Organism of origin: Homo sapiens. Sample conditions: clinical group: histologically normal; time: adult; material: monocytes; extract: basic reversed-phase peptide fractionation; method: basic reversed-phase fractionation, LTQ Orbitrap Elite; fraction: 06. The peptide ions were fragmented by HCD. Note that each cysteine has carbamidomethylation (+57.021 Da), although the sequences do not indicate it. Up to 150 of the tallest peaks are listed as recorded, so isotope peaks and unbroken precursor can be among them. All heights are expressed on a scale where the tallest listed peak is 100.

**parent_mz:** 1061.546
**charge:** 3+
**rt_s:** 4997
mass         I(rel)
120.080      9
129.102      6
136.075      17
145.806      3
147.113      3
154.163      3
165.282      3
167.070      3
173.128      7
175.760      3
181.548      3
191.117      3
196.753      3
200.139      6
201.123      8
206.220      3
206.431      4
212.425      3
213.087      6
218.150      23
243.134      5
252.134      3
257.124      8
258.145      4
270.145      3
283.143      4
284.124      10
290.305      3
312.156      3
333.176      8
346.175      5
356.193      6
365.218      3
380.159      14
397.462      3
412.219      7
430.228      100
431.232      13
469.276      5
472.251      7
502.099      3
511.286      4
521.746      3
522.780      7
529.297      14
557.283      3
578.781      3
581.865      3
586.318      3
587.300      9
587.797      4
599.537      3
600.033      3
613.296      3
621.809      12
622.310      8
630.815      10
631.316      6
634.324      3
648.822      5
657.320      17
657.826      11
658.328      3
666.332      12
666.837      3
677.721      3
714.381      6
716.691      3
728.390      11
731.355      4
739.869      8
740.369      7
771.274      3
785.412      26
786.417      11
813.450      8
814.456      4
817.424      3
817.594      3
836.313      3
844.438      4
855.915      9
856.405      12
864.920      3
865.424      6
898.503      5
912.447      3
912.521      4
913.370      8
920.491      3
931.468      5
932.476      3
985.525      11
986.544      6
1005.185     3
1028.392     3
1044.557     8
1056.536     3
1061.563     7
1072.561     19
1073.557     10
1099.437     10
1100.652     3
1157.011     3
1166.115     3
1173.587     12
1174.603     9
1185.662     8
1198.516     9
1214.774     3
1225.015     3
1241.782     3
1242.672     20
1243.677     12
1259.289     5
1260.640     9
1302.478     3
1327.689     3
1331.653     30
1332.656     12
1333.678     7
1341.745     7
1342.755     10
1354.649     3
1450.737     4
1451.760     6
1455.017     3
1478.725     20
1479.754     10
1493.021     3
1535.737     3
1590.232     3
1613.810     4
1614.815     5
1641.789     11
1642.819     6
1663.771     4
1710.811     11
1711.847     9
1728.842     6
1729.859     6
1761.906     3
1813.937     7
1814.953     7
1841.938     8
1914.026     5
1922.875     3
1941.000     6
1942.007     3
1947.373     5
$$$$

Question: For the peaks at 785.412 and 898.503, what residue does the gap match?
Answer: A residue mass of 113.084, that of leucine or isoleucine (L/I), matches the observed gap of 113.091.

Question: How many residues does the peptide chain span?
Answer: It has 30 residues.

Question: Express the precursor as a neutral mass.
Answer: 3181.616 Da, i.e. (m/z − 1.00728) × 3.

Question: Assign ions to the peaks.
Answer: y1+ +K (147.113), y2+ +A (218.150), y3+ +D (333.176), y4+ +P (430.228), y5+ +V (529.297), y7+ +AQ (728.390), y8+ +G (785.412), y9+ +L (898.503), y10+ +S (985.525), y11+ +S (1072.561), y12+ +L (1185.662), y13+ +G (1242.672), y14+ +V (1341.745), b2+ +SL (201.123), b4+ +DR (472.251), b7+ +PFT (817.424), b8+ +N (931.468), b9+ +L (1044.557), b9++ (522.780), b10+ +E (1173.587), b10++ (587.300), b11+ +S (1260.640), b11++ (630.815), b12+ +A (1331.653), b12++ (666.332), b13+ +F (1478.725), b13++ (739.869), b14+ +Y (1641.789), b15+ +S (1728.842), b15++ (864.920), b16+ +I (1841.938), b17+ +V (1941.000), b25++ (1327.689), y1-H2O+ (129.102), y2-H2O+ (200.139), y4-H2O+ (412.219), y5-H2O+ (511.286), y7-NH3++ (356.193), y17-NH3++ (844.438), b10-NH3++ (578.781), b11-H2O++ (621.809), b12-H2O++ (657.320), b13-NH3++ (731.355), b15-H2O+ (1710.811), b15-H2O++ (855.915), b15-NH3++ (856.405), b16-H2O++ (912.447), a2+ (173.128), a13+ (1450.737), internal PD (213.087), internal LE (243.134), internal GAQ (257.124), internal GLS (258.145), internal PDA (284.124), internal VPD (312.156), internal PFT (346.175), F immonium (120.080), Y immonium (136.075), y4+ iso1 (431.232), b10++ iso1 (587.797), b11-H2O++ iso1 (622.310), b11++ iso1 (631.316), b12-H2O++ iso1 (657.826), b12-H2O++ iso2 (658.328), b12++ iso1 (666.837), b13++ iso1 (740.369), y8+ iso1 (786.417), b15++ iso1 (865.424), b8+ iso1 (932.476), y11+ iso1 (1073.557), y13+ iso1 (1243.677), b12+ iso1 (1332.656), y14+ iso1 (1342.755), b15+ iso1 (1729.859), b17+ iso1 (1942.007)

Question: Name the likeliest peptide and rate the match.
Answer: SLDRPFTNLESAFYSIVGLSSLGAQVPDAK, 99%

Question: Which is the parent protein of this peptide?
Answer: Dolichyl-diphosphooligosaccharide--protein glycosyltransferase subunit 2 (RPN2, P04844), residues 40 to 69.

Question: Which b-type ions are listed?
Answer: b2, b4, b7, b8, b9, b10, b11, b12, b13, b14, b15, b16, b17 and b25.